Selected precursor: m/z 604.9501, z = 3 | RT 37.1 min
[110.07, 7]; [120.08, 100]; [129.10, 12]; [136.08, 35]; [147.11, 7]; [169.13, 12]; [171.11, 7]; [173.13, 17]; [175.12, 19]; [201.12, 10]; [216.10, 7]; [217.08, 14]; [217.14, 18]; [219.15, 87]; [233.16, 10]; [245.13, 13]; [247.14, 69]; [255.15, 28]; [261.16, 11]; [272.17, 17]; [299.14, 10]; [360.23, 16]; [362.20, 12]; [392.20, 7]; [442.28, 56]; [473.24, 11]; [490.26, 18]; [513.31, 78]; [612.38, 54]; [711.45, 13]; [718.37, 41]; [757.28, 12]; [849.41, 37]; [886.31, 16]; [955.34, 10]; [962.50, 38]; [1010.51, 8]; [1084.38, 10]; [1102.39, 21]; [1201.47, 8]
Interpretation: GQDHC[+45.9877]GIESEVVAGIPR [99%]
Calculated mass: 1811.8295 Da
Precursor error: -0.5 ppm
Share of listed intensity explained: 36%
Cleavages seen: 8 of 16
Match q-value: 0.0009
Protein: Cathepsin B (CTSB, P07858)
Taxon: Homo sapiens
Ion assignments: y1 175.12; y2 272.17; y4 442.28; y5 513.31; y6 612.38; y7 711.45; b7 757.28; b8 886.31; b10 1102.39; b11 1201.47; y2-NH3 255.15; b9-H2O 955.34; b10-H2O 1084.38; Imm-H 110.07

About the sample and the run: The study's record names Caenorhabditis elegans and Homo sapiens. Anti-HA co-immunoprecipitation proteomics to find interaction partners of the membrane fluidity regulators AdipoR2 (HA-tagged, stably expressed in HEK293 cells, with or without palmitic acid) and its C. elegans homolog PAQR-2 (endogenously HA-tagged). Tagged samples were compared with untagged controls in two independent rounds per organism. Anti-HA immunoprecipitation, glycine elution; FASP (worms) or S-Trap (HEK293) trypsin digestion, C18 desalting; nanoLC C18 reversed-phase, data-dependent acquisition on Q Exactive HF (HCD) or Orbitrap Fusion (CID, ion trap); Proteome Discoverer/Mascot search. The sample: strain: HEK293; material: cells; extract: anti-HA immunoprecipitate; method: Q Exactive HF, HCD. The proteins had been digested by trypsin. For these spectra the fragmentation method was HCD.